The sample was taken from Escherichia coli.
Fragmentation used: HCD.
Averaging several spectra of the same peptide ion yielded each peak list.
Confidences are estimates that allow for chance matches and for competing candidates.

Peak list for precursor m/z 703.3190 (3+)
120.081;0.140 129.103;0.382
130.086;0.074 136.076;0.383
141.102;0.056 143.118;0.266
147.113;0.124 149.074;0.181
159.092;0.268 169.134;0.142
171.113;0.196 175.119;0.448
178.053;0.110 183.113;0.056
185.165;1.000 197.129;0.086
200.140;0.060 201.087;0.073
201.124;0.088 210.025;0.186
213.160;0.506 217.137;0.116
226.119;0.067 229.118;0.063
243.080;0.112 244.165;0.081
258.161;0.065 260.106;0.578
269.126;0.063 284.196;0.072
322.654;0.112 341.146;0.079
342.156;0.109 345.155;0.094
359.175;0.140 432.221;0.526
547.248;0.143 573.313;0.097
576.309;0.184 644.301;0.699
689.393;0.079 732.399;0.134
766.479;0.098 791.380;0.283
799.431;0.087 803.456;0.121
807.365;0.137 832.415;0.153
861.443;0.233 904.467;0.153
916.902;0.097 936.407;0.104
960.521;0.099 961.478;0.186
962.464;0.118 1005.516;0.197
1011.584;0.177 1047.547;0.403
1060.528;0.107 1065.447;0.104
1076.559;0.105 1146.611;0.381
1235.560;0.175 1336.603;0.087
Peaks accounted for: imm Y at 136.076, y1 at 175.119, a2 at 185.165, b2 at 213.160, y6++ at 322.654, internal PDGA at 341.146, y4 at 432.221, y5 at 547.248, y6 at 644.301, y7 at 807.365, y8 at 936.407, y9 at 1065.447, y11 at 1235.560, y12 at 1336.603
ID: VLMGSM(ox)HTGLEEYPDGAER
Certainty: 0.55
Competing matches: VLM(ox)GSMHTGLEEYPDGAER (prob. 0.40)
Localization is not certain.
Organism: Escherichia coli